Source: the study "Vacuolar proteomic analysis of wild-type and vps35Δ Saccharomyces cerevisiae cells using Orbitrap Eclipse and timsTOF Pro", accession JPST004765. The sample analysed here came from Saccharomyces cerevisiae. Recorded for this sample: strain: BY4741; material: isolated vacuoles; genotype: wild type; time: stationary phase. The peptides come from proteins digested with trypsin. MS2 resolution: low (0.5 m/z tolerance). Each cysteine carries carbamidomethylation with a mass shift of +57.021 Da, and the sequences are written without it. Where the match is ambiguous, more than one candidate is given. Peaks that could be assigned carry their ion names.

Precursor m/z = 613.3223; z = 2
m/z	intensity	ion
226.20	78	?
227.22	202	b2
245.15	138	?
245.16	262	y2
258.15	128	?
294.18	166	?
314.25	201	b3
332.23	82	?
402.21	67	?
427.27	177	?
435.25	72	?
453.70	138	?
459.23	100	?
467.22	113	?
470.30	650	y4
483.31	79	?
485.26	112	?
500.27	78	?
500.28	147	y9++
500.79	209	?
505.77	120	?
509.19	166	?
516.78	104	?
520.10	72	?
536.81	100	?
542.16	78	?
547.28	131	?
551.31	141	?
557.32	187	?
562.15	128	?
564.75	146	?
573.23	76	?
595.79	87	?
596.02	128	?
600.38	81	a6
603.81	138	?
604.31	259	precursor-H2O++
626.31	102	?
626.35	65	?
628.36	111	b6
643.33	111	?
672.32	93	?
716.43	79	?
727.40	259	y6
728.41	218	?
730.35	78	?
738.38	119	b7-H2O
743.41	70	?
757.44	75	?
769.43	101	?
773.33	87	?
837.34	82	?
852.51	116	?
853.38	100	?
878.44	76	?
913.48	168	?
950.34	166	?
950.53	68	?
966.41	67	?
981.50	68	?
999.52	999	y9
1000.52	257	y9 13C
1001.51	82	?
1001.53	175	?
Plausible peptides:
1. IISGQEQPKPE (confident)
Modifications: none
Elemental formula: C53H88N14O19
Calculated monoisotopic mass: 1224.6350 Da
Bonds covered: 6 of 10
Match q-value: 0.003
Taxon: Saccharomyces cerevisiae
Order taken from the database: G4-Q5, P8-K9, P10-E11